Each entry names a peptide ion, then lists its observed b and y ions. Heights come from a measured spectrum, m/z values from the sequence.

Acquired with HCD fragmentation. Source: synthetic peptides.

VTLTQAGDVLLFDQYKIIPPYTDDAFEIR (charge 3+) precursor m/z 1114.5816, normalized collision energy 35
175.119 [63] y1
201.123 [101] b2
288.203 [101] y2
415.255 [46] b4
417.246 [18] y3
543.314 [20] b5
564.314 [17] y4
613.788 [29] y10^2+
635.351 [245] y5
662.314 [259] y11^2+
671.372 [16] b7
750.378 [153] y6
786.399 [18] b8
865.405 [23] y7
966.453 [51] y8
1129.516 [53] y9
1226.569 [115] y10
1323.622 [999] y11
1436.706 [147] y12
1549.790 [69] y13
1677.885 [28] y14

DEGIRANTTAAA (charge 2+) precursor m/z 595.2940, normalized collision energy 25
161.092 [867] y2
232.129 [180] y3
245.077 [186] b2
302.098 [99] b3
333.177 [49] y4
378.685 [13] b7^2+
415.182 [47] b4
429.209 [74] b8^2+
434.225 [19] y5
479.733 [317] b9^2+
515.252 [643] b10^2+
550.770 [288] b11^2+
571.283 [55] b5
642.321 [62] b6
756.363 [115] b7
775.406 [81] y8
857.411 [158] b8
888.490 [8] y9
945.511 [68] y10
958.459 [366] b9
1029.496 [999] b10
1100.533 [43] b11

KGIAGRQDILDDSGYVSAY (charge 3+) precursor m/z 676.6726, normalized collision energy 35
182.081 [999] y1
253.118 [190] y2
299.208 [36] b3
340.150 [57] y3
413.730 [39] b8^2+
470.272 [37] b9^2+
526.814 [44] b10^2+
584.328 [98] b11^2+
641.841 [145] b12^2+
685.357 [82] b13^2+
713.868 [634] b14^2+
795.400 [419] b15^2+
826.453 [36] b8
844.934 [48] b16^2+
888.450 [38] b17^2+
939.537 [30] b9

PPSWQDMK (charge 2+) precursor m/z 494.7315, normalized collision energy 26
147.113 [174] y1
195.113 [32] b2
261.123 [9] y4^2+
278.153 [860] y2
282.145 [21] b3
393.180 [34] y3
397.679 [4] y6^2+
446.205 [526] y7^2+
468.224 [26] b4
521.239 [31] y4
596.283 [41] b5
707.318 [56] y5
711.310 [999] b6
794.350 [195] y6
842.350 [77] b7
891.403 [613] y7

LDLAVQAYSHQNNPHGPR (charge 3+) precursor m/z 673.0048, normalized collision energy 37
175.119 [116] y1
229.118 [999] b2
233.630 [21] y4^2+
272.172 [215] y2
329.193 [583] y3
342.202 [579] b3
413.239 [176] b4
460.228 [22] y8^2+
466.252 [135] y4
528.758 [382] y9^2+
563.305 [876] y5
572.274 [260] y10^2+
653.805 [274] y11^2+
677.348 [302] y6
689.324 [361] y12^2+
753.353 [180] y13^2+
791.391 [591] y7
802.887 [279] y14^2+
838.406 [240] y15^2+
894.948 [75] y16^2+
919.449 [693] y8
952.462 [57] y17^2+
1056.508 [439] y9
1143.540 [561] y10
1306.604 [310] y11
1377.641 [254] y12
1505.699 [65] y13

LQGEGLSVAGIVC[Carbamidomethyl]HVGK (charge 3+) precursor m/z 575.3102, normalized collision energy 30
147.113 [35] y1
204.134 [184] y2
242.150 [658] b2
299.171 [75] b3
303.203 [70] y3
350.184 [79] y6^2+
406.726 [41] y7^2+
428.214 [29] b4
435.237 [156] y8^2+
440.262 [138] y4
470.755 [275] y9^2+
485.235 [33] b5
520.289 [33] y10^2+
563.805 [204] y11^2+
598.320 [42] b6
600.292 [351] y5
620.348 [39] y12^2+
648.858 [164] y13^2+
685.352 [85] b7
699.361 [628] y6
713.380 [44] y14^2+
741.890 [588] y15^2+
784.420 [75] b8
805.920 [104] y16^2+
812.445 [190] y7
869.466 [999] y8
912.479 [31] b10
940.503 [960] y9
1039.572 [230] y10
1126.604 [360] y11

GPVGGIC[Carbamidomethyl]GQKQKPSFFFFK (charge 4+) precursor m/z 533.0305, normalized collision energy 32
147.113 [502] y1
155.081 [999] b2
254.150 [285] b3
294.181 [411] y2
311.171 [114] b4
368.193 [22] b5
368.197 [22] y5^2+
441.250 [215] y3
460.239 [598] y7^2+
496.938 [46] y12^3+
524.287 [103] y8^2+
550.282 [147] y13^3+
652.364 [136] y10^2+
654.348 [564] b13^2+
735.386 [201] y5
744.904 [205] y12^2+
822.419 [182] y6
824.919 [131] y13^2+
844.932 [37] b16^2+
919.471 [909] y7
1047.566 [72] y8
1175.625 [36] y9

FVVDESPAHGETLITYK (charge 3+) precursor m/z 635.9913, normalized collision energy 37
147.113 [817] y1
247.144 [999] b2
310.176 [858] y2
346.213 [43] b3
411.224 [859] y3
520.246 [57] b10^2+
524.308 [177] y4
531.285 [551] y9^2+
566.803 [69] y10^2+
615.330 [455] y11^2+
637.392 [53] y5
658.846 [198] y12^2+
723.367 [118] y13^2+
738.440 [83] y6
780.881 [269] y14^2+
830.415 [179] y15^2+
867.482 [49] y7
924.504 [409] y8
1061.563 [250] y9
1132.600 [98] y10
1229.652 [142] y11

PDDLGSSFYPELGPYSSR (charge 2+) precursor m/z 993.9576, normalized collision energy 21
175.119 [59] y1
262.151 [34] y2
328.114 [136] b3
349.183 [53] y3
441.198 [145] b4
498.219 [59] b5
585.251 [87] b6
609.299 [105] y5
666.321 [301] y6
779.405 [92] y7
819.352 [160] b8
982.415 [339] b9
1005.500 [999] y9
1168.563 [265] y10
1315.632 [124] y11
1321.595 [89] b12
1402.664 [111] y12
1489.696 [44] y13
1546.717 [125] y14

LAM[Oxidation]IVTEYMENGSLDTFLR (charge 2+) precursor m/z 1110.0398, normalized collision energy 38
175.119 [592] y1
185.128 [427] b2
288.203 [107] y2
332.164 [999] b3
445.248 [298] b4
536.319 [893] y4
651.346 [158] y5
851.462 [128] y7
908.484 [629] y8
1022.527 [143] y9
1151.569 [128] y10
1282.610 [127] y11
1445.673 [139] y12
1675.763 [148] y14

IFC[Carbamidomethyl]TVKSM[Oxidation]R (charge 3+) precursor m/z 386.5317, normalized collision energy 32
175.119 [999] y1
261.160 [128] b2
269.144 [146] y4^2+
318.679 [82] y5^2+
322.154 [41] y2
369.202 [429] y6^2+
409.186 [599] y3
449.218 [920] y7^2+
522.752 [477] y8^2+
537.281 [946] y4
636.350 [531] y5
737.397 [682] y6
897.428 [65] y7